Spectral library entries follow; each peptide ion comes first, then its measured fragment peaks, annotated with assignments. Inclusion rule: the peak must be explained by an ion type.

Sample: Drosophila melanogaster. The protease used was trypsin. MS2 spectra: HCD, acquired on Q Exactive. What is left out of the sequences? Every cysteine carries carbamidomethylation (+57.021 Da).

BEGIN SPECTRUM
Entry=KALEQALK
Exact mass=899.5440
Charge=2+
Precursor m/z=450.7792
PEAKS
101.072/0.101 = immonium Q
102.055/0.150 = immonium E
129.102/1.000 = y1-H2O
130.086/0.371 = y1-NH3
147.113/0.431 = y1
260.197/0.087 = y2
331.233/0.073 = y3
459.293/0.067 = y4
772.457/0.122 = y7
END SPECTRUM
Match probability: 99%